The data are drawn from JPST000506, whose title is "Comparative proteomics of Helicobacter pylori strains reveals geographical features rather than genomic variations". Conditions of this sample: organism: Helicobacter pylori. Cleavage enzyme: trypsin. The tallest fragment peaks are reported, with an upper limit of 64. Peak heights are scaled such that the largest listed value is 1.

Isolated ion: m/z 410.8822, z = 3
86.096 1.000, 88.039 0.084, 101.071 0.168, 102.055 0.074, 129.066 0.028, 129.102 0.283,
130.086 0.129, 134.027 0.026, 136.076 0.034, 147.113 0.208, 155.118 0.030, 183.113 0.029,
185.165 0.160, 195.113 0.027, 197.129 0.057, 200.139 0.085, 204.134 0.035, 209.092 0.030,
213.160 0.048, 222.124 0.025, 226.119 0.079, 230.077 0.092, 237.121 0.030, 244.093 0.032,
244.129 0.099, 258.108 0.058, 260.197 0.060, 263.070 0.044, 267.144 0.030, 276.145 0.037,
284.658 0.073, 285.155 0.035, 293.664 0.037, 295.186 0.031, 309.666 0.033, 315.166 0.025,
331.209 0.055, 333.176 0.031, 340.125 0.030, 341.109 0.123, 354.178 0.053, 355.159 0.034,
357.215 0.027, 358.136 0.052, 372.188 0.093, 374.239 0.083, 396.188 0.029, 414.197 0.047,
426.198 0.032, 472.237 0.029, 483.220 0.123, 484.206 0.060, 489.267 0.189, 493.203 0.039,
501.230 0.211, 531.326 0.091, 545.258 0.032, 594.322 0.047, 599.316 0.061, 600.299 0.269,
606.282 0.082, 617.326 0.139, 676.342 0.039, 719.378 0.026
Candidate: DKQEIQDNLK, probability 0.99
Modified residues: none | Molecular formula: C51H87N15O20 | Precursor mass error: -0.3 ppm | Explained intensity: 69% | Bonds covered: 8 of 9 | Order not shown by the fragments: D1-K2
Ion assignments: 86.10 Imm-L/I | 88.04 a1 | 101.07 Imm-Q | 102.06 Imm-E | 129.10 y1-H2O | 130.09 y1-NH3 | 147.11 y1 | 226.12 b2-H2O | 230.08 internal DN | 244.09 internal QD | 244.13 b2 | 258.11 internal QE | 260.20 y2 | 354.18 b3-H2O | 355.16 b3-NH3 | 357.22 y3-NH3 | 358.14 internal QDN | 372.19 b3 | 374.24 y3 | 472.24 y4-NH3 | 483.22 b4-H2O | 484.21 b4-NH3 | 489.27 y4 | 501.23 b4 | 599.32 y5-H2O | 600.30 y5-NH3 | 617.33 y5